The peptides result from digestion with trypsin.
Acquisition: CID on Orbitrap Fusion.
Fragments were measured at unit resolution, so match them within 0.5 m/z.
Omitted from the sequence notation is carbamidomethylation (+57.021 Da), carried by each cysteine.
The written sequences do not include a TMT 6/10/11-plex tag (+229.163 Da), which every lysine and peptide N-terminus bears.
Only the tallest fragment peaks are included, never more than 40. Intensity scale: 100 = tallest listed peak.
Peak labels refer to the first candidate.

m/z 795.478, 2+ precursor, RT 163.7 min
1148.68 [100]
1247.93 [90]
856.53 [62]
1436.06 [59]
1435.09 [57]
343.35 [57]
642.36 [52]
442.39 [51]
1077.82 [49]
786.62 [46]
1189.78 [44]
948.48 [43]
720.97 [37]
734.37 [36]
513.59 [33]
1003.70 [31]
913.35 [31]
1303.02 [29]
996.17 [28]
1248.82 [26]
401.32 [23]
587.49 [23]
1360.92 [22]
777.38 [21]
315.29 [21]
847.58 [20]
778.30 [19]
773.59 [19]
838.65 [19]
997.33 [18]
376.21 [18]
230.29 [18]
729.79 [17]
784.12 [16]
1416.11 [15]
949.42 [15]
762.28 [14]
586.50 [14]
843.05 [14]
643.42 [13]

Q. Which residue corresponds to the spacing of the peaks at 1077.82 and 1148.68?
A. The spacing of 70.86 matches alanine (A), whose residue mass is 71.04.

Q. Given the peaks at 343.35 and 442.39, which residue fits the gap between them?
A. That is a gap of 99.04, so it matches valine (V) (residue mass 99.07).

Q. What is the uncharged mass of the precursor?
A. That works out to 1588.941 Da: (m/z − 1.00728) × 2.

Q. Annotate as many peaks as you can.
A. a(1) 315.29, b(1) 343.35, y(3) 401.32, b(2) 442.39, b(3) 513.59, y(5) 587.49, b(4) 642.36, b(4) 13C 643.42, y(6) 734.37, prec-H2O 2+ 786.62, b(6)-H2O 838.65, y(7) 847.58, b(6) 856.53, y(8) 948.48, y(8) 13C 949.42, b(7) 1003.70, y(9) 1077.82, y(10) 1148.68, b(9) 1189.78, y(11) 1247.93, y(11) 13C 1248.82, b(10) 1303.02, b(11) 1416.11

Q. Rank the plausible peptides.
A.
#1 LVAETLFGELLR (confidence 0.99)

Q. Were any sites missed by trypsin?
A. No missed cleavages.

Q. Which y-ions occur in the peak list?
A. y3, y5, y6, y7, y8, y9, y10 and y11.

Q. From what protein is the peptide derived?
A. Nuclear cap-binding protein subunit 1 (PAPYR_10227, A0ABQ8U6I2), residues 352 to 363.